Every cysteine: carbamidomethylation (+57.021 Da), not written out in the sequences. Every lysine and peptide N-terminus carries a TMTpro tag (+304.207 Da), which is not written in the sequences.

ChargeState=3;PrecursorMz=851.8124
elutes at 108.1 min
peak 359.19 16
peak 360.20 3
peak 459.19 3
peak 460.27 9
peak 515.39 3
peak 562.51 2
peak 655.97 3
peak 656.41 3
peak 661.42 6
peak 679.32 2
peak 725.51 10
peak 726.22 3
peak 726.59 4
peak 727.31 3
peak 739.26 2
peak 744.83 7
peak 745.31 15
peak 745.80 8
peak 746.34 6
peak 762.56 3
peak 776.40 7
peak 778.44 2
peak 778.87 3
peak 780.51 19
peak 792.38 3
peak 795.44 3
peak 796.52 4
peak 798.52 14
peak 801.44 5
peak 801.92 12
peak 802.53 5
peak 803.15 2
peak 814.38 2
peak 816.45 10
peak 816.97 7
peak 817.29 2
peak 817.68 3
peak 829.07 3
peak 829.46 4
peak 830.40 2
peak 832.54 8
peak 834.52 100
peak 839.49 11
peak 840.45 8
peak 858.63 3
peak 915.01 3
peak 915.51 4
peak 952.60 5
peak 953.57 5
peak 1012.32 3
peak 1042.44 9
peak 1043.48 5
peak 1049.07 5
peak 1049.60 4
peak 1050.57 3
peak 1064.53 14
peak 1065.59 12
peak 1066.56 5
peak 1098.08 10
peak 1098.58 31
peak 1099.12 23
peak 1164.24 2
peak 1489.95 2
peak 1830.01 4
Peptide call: PFLEDGTPVDIILNPLGVPSR
P(correct): 0.90
Chemical formula: C111[13C]7H190N26[15N]2O34
Theoretical neutral mass: 2552.4175 Da
Error: -0.8 ppm
Intensity explained: 28%
Cleavages seen: 6 of 20
Protein's organism: Streptomyces formicae
Peptide ends: one end was not made by the enzyme
Order not shown by the fragments: P1-T7, P8-I12, P15-L16, G17-V18, P19-R21
Annotation:
359.19	y(3)
515.39	y(5)
725.51	y(7)
839.49	y(8)
952.60	y(9)
1489.95	y(14)
1064.53	b(7)
801.92	b(12)^2
915.01	b(14)^2
1098.58	b(18)^2
816.45	y(16)-NH3^2
679.32	b(10)-H2O^2
792.38	b(12)-H2O^2
745.31	y(14)^2 or b(11)^2
360.20	y(3)+i

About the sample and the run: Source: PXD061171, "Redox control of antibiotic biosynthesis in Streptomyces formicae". organism=Streptomyces formicae. Recorded for this sample: material: whole-cell biomass; medium: SFM agar; time: 5 days growth. Protein digestion was performed with trypsin. Instrument used: Orbitrap Eclipse. Fragmentation used: CID. MS2 resolution: low (0.5 m/z tolerance).